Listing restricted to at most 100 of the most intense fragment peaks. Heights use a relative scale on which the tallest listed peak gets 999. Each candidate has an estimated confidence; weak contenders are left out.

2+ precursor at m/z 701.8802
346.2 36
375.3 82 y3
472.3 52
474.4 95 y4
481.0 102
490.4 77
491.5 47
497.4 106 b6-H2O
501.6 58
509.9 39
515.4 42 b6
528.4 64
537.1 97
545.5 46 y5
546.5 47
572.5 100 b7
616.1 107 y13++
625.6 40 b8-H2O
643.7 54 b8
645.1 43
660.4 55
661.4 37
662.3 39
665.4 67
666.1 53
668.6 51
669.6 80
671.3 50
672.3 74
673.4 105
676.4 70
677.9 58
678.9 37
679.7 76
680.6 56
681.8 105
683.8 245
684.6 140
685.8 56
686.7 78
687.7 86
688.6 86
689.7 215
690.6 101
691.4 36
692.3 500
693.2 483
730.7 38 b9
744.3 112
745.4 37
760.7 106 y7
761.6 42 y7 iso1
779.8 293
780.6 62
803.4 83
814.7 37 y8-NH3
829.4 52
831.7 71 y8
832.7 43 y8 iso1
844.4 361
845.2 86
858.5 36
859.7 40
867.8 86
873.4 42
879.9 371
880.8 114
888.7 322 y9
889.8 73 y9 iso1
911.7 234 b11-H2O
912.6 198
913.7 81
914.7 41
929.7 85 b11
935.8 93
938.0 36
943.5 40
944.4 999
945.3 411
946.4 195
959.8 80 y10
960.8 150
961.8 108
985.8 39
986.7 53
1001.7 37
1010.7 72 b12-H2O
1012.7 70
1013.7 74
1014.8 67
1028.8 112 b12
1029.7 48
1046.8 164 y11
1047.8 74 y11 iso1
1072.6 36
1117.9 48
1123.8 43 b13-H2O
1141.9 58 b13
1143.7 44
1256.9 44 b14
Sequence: ATIASAGASQAVLDK, 0.99
Formula: C59H103N17O22; Share of listed intensity explained: 22%; Observed mass: 1401.746 Da

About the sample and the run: The sample was obtained from Selaginella moellendorffii. Conditions of this sample: run type: fraction series; material: green tissue; extract: native protein extract, size exclusion chromatography; fraction: SEC fraction 23. Enzyme: trypsin. Which instrument? Orbitrap Fusion Lumos. Fragment masses are of low resolution, good to about 0.5 m/z.